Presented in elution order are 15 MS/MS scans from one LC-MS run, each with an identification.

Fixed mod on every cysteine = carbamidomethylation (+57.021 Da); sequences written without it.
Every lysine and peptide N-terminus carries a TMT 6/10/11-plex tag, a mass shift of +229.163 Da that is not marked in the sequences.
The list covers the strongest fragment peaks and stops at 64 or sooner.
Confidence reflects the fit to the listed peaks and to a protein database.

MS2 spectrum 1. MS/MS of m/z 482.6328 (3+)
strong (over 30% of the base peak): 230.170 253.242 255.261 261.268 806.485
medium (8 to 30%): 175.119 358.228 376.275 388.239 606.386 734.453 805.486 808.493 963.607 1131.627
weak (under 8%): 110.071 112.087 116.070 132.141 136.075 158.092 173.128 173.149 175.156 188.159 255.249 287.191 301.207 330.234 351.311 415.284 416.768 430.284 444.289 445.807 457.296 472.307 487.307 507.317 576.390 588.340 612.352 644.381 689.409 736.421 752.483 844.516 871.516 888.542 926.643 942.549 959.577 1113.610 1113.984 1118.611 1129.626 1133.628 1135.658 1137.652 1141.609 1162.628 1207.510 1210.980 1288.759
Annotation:
- whole tag, 230.17
- y1, 175.12
- b2, 388.24
- b3, 487.31
- y6-NH3, 871.52
- y7, 959.58
- y6, 888.54
- b1, 287.19
- y1-NH3, 158.09
- y7-NH3, 942.55
- imm. R-NH3, 112.09
Best hit: GTVAGGKLER
How sure: probable
Backbone bonds with an ion: 5 of 9 | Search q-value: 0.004 | Precursor neutral mass: 1444.877 Da

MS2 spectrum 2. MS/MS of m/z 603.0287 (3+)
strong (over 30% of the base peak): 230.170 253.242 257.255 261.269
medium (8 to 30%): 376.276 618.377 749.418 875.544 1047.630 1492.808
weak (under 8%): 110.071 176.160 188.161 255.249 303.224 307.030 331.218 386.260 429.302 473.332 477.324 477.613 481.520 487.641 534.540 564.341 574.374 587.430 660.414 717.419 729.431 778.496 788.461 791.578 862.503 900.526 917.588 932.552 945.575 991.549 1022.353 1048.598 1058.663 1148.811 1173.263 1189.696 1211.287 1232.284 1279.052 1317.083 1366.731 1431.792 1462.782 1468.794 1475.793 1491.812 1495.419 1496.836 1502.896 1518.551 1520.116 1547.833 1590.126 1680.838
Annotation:
- whole tag, 230.17
- y4, 749.42
- y3, 618.38
- y1, 376.28
- b4, 945.58
- b5, 1058.66
- y5, 862.50
- y6, 991.55
- a4, 917.59
- b1, 587.43
- b6, 1189.70
- b8, 1431.79
Best hit: KTQELMNQK
How sure: probable
Backbone bonds with an ion: 6 of 8 | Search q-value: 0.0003 | Precursor neutral mass: 1806.064 Da

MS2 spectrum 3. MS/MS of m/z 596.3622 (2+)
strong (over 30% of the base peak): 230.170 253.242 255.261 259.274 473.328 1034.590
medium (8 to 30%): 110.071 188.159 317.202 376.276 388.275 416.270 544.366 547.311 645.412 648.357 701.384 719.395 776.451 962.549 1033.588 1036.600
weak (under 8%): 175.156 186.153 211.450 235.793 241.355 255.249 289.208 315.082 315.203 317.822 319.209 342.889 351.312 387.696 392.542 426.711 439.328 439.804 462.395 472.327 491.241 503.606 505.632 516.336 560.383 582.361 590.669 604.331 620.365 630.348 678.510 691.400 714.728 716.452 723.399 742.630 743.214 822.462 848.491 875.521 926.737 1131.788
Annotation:
- y2, 473.33
- whole tag, 230.17
- b4, 648.36
- b5, 719.40
- b1, 317.20
- b2, 416.27
- b3, 547.31
- y1, 376.28
- y4, 645.41
- y3, 544.37
- a2, 388.28
- y5, 776.45
- b5-H2O, 701.38
- a1, 289.21
- a4, 620.37
- y6, 875.52
- a5, 691.40
- b4-H2O, 630.35
Best hit: SVMTAPK
How sure: confident
Backbone bonds with an ion: 6 of 6 | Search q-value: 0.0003 | Precursor neutral mass: 1190.710 Da

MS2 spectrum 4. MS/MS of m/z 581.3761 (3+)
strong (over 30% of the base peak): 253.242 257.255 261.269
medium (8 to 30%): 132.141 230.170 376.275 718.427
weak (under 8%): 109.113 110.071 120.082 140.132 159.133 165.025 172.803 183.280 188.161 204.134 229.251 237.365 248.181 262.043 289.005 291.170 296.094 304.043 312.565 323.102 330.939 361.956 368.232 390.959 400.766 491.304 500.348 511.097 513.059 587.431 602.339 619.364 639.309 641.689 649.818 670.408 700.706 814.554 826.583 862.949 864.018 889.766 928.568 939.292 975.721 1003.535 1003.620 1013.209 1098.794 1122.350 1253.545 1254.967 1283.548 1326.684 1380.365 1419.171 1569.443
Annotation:
- whole tag, 230.17
- y1, 376.28
- y4, 718.43
- y2, 491.30
- y3, 619.36
- y6, 928.57
- b3, 814.55
- b1, 587.43
- y3-NH3, 602.34
Best hit: KVQPIVQDK
How sure: probable
Backbone bonds with an ion: 6 of 8 | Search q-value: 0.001 | Precursor neutral mass: 1741.106 Da

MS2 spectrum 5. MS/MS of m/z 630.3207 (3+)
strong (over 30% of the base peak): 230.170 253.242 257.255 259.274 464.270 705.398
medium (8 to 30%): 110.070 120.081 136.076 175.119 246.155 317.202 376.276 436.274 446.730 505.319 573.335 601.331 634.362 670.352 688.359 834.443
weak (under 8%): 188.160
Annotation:
- whole tag, 230.17
- b2, 464.27
- y4, 705.40
- imm. H, 110.07
- y1, 376.28
- imm. Y, 136.08
- y5, 834.44
- b4-H2O, 670.35
- y3, 634.36
- y2, 505.32
- b3, 601.33
- imm. F, 120.08
- b4, 688.36
- a3, 573.34
- b1, 317.20
- b6^2, 446.73
- a2, 436.27
Best hit: SFHSFGYEAEEK
How sure: confident
Backbone bonds with an ion: 10 of 11 | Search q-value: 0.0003 | Precursor neutral mass: 1887.940 Da

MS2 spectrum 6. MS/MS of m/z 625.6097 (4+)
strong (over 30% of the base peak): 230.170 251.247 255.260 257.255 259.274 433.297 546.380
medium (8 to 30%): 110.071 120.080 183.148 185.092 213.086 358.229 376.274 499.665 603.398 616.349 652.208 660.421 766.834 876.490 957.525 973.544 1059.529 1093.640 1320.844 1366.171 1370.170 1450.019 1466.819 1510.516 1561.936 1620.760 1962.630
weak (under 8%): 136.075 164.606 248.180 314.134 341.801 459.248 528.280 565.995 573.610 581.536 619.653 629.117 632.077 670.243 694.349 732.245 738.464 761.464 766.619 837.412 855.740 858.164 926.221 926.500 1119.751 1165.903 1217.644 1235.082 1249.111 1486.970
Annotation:
- y2, 433.30
- whole tag, 230.17
- y3, 546.38
- y1, 376.27
- imm. H, 110.07
- y4, 660.42
- y7, 973.54
- y6, 876.49
- b6, 1217.64
- y5, 761.46
- internal PDT, 314.13
- imm. Y, 136.08
Best hit: YTHKNDVPIPDTNIGK
How sure: confident
Backbone bonds with an ion: 8 of 15 | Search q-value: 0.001 | Precursor neutral mass: 2498.410 Da

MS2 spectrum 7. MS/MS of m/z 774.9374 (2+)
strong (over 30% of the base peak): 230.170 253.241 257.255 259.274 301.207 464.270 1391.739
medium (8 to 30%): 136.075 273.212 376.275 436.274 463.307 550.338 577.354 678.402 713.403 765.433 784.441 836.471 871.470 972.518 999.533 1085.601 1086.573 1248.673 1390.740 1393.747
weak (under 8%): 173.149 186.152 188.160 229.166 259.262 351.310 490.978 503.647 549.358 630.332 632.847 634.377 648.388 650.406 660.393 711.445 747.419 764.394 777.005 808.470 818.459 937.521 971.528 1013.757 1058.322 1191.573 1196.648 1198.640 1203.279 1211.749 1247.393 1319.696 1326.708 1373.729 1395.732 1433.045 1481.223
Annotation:
- whole tag, 230.17
- b2, 464.27
- b1, 301.21
- y7, 972.52
- b3, 577.35
- a1, 273.21
- b5, 765.43
- b6, 836.47
- y3, 550.34
- b4, 678.40
- y6, 871.47
- a2, 436.27
- y5, 784.44
- y4, 713.40
- y2, 463.31
- b7, 999.53
- y9, 1248.67
- y8, 1085.60
- b8, 1086.57
- y1, 376.28
- imm. Y, 136.08
- a3, 549.36
- b5-H2O, 747.42
- b6-H2O, 818.46
- a6, 808.47
- b4-H2O, 660.39
- a4, 650.41
Best hit: AYLTSAYSSK
How sure: confident
Backbone bonds with an ion: 9 of 9 | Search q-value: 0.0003 | Precursor neutral mass: 1547.860 Da

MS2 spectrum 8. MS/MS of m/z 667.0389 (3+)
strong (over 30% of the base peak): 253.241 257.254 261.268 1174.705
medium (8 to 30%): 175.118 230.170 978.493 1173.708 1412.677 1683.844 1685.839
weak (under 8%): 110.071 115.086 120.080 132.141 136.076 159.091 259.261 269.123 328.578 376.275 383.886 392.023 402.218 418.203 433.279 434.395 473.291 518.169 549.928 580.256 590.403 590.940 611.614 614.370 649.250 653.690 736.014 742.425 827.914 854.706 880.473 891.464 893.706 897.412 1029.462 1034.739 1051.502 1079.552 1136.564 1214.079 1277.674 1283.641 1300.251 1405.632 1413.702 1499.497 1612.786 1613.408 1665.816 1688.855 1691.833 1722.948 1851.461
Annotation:
- whole tag, 230.17
- y1, 175.12
- y13, 1412.68
- y9, 978.49
- y12, 1283.64
- imm. F, 120.08
- y11, 1136.56
- y8, 891.46
- y10, 1079.55
Best hit: KEFGTSGGVNLFER
How sure: probable
Backbone bonds with an ion: 7 of 13 | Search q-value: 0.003 | Precursor neutral mass: 1998.095 Da

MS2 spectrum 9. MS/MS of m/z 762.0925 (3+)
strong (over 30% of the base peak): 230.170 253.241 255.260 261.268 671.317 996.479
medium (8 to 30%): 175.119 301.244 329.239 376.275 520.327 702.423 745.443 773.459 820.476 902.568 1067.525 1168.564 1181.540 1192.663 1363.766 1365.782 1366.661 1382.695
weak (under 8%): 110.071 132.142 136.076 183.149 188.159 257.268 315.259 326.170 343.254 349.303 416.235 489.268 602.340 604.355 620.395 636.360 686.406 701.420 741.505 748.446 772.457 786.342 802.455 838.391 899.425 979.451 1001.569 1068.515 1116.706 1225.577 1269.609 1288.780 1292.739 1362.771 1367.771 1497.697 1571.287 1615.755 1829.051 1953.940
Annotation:
- whole tag, 230.17
- y8, 996.48
- y5, 671.32
- b1, 329.24
- y10, 1168.56
- y1, 175.12
- y12, 1382.70
- a1, 301.24
- b4, 902.57
- y9, 1067.53
- internal PLD, 326.17
- imm. Y, 136.08
- y6, 786.34
- y7, 899.43
- y11, 1269.61
- b8, 1288.78
- b6, 1116.71
- y8-NH3, 979.45
Best hit: VKTDLTTAPLDTYTMR
How sure: confident
Backbone bonds with an ion: 10 of 15 | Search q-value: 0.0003 | Precursor neutral mass: 2283.256 Da

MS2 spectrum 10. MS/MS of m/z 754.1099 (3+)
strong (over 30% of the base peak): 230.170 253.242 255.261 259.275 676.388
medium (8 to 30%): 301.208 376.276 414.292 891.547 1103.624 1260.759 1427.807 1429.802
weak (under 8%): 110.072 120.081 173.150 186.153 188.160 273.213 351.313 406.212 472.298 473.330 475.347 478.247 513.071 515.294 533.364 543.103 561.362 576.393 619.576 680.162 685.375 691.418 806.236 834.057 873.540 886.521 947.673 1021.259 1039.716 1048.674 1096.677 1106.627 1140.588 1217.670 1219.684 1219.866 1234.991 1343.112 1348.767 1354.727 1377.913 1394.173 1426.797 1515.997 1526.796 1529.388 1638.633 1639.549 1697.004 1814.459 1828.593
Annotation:
- b4, 676.39
- whole tag, 230.17
- b2, 414.29
- b1, 301.21
- y1, 376.28
- y7, 1260.76
- y3, 576.39
- y4, 691.42
- a1, 273.21
- y5, 1048.67
- imm. F, 120.08
- b3, 561.36
- b6, 886.52
- a3, 533.36
- internal PDKD, 685.38
- y2, 475.35
Best hit: ALFDPINPDKDTVK
How sure: confident
Backbone bonds with an ion: 11 of 13 | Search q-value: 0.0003 | Precursor neutral mass: 2259.308 Da

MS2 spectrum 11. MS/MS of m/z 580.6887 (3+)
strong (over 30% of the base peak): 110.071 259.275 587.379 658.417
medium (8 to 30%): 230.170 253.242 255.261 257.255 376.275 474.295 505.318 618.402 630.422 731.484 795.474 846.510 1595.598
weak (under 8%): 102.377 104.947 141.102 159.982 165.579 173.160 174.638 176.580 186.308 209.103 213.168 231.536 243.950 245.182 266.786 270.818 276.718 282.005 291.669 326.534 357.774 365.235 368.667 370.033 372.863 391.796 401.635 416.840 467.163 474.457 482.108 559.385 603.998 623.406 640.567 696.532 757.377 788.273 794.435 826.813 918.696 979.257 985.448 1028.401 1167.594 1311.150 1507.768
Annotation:
- b4, 658.42
- imm. H, 110.07
- b3, 587.38
- y2, 505.32
- y5, 846.51
- b2, 474.30
- y3, 618.40
- y1, 376.28
- whole tag, 230.17
- b5, 795.47
- y4, 731.48
- a4, 630.42
- a3, 559.39
- internal AH, 209.10
Best hit: MLLAHVDLIEK
How sure: confident
Backbone bonds with an ion: 9 of 10 | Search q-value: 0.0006 | Precursor neutral mass: 1739.044 Da

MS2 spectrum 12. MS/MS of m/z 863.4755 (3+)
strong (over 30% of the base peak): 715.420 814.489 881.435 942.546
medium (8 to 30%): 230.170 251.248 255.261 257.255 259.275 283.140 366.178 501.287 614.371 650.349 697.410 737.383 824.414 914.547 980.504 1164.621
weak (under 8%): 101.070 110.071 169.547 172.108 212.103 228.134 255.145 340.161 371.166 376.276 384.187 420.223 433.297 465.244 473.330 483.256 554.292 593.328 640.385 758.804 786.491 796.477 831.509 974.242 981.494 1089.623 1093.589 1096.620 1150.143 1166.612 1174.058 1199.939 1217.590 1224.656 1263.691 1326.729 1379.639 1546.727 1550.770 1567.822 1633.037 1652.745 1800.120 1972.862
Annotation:
- b7, 942.55
- y7, 881.44
- b6, 814.49
- b5, 715.42
- internal QPG, 283.14
- a7, 914.55
- y8, 980.50
- whole tag, 230.17
- y6, 824.41
- b3, 501.29
- y10, 1164.62
- y4, 650.35
- b4, 614.37
- b5-H2O, 697.41
- y5, 737.38
- y2, 433.30
- y1, 376.28
- y9, 1093.59
- internal PGQT, 384.19
- b9, 1096.62
- y11, 1263.69
- y3, 593.33
- imm. Q, 101.07
- a6, 786.49
- internal PGQTVA, 554.29
- b6-H2O, 796.48
- internal VQ, 228.13
- internal PGQTV, 483.26
Best hit: GVDLTVQPGQTVALVGSSGCGK
How sure: confident
Backbone bonds with an ion: 17 of 21 | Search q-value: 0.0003 | Precursor neutral mass: 2587.405 Da

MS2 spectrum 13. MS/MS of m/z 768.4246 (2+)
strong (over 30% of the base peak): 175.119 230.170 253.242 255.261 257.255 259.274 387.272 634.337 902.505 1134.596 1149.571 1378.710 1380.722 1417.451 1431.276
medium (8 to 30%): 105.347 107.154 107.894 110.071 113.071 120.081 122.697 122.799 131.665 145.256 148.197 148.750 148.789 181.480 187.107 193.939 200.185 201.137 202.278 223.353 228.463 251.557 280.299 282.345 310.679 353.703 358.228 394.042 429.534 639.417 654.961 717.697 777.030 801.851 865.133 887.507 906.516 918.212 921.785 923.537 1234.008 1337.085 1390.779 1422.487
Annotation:
- b7, 1149.57
- y3, 387.27
- whole tag, 230.17
- y1, 175.12
- b3, 634.34
- y7, 902.51
- imm. F, 120.08
- b1, 358.23
Best hit: QFEWLTDVIR
How sure: probable
Backbone bonds with an ion: 4 of 9 | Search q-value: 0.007 | Precursor neutral mass: 1534.835 Da

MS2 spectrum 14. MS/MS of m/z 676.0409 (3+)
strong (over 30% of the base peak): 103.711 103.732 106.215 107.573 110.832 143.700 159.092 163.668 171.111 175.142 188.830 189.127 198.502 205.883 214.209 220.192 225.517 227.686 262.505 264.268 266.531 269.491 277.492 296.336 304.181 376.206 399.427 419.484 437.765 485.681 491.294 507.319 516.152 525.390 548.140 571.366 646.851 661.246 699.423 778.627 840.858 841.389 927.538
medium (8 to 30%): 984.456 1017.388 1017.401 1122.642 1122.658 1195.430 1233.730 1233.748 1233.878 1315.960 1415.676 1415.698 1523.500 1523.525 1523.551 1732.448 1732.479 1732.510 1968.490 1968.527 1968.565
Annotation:
- b6, 927.54
- imm. W, 159.09
- y2, 507.32
- b3, 571.37
- b4, 699.42
Best hit: LLDQLDWYATAMK
How sure: probable
Backbone bonds with an ion: 4 of 12 | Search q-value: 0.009 | Precursor neutral mass: 2025.101 Da

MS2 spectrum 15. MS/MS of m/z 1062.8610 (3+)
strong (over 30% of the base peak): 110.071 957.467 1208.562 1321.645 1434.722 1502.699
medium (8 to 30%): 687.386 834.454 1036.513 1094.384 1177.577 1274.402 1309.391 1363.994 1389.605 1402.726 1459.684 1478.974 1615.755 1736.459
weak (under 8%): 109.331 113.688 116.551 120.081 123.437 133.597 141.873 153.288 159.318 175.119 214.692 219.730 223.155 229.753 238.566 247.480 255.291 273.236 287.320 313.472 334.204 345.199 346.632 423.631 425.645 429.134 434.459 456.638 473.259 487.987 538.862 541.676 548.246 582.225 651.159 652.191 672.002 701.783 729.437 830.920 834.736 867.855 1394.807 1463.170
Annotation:
- b10, 1208.56
- y7, 957.47
- b12, 1434.72
- y12, 1502.70
- b11, 1321.65
- imm. H, 110.07
- y11, 1389.61
- b5, 687.39
- b6, 834.45
- b8, 1036.51
- b3, 473.26
- b1, 345.20
- y1, 175.12
- imm. F, 120.08
Best hit: DAGLTFSDGDILHILTSEDPNWWQAR
How sure: confident
Backbone bonds with an ion: 12 of 25 | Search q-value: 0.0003 | Precursor neutral mass: 3185.561 Da

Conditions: This sample is of Mytilus galloprovincialis origin. Conditions of this sample: run type: fraction series; material: gills; mixed conditions: control, solvent control (acetone) and TDCPP 10 µg/L at 7 and 28 days; extract: high pH reversed-phase peptide fraction; fraction: fraction 6. The enzyme used for digestion was trypsin. MS instrument: LTQ Orbitrap Elite.